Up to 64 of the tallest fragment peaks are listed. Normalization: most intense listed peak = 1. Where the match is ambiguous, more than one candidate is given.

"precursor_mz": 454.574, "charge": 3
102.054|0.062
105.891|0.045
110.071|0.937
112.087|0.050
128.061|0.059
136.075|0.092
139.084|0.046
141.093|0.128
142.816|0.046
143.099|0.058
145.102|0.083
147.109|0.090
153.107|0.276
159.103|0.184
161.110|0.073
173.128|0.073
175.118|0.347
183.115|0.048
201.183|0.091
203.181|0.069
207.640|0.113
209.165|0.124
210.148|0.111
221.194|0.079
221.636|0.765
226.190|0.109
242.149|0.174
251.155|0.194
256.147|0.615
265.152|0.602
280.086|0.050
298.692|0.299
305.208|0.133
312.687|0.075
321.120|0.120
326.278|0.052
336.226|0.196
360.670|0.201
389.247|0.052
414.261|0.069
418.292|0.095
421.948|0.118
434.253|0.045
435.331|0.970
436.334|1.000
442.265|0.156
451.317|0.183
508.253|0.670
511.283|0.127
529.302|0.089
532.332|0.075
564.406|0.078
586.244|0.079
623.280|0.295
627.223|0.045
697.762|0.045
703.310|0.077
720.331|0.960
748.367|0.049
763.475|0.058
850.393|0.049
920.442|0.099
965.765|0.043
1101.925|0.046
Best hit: (itraq8)-HSLPDGLM(diox)R
Estimated probability: 0.90
Calculated mass: 1360.7076 Da | Share of listed intensity explained: 50% | Cleavages seen: 6 of 8 | Observed mass: 1360.700 Da | Order not fixed by the main ion series: G6-M8
Marked peaks:
720.331 y6
110.071 imm H
221.636 b1++
508.253 y4
256.147 b2-H2O++
265.152 b2++
175.118 y1
623.280 y5
360.670 y6++
442.265 b1
511.283 b2-H2O
321.120 y2-NH3
920.442 y8
529.302 b2
703.310 y6-NH3
312.687 b3-H2O++
112.087 imm R-NH3

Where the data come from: Sample organism: Phaeodactylum tricornutum. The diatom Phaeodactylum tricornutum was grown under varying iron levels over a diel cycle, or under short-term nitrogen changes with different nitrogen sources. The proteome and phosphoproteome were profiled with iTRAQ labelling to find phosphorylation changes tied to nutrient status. The sample: material: cells. The digestion used trypsin. Data acquired on LTQ Orbitrap Velos.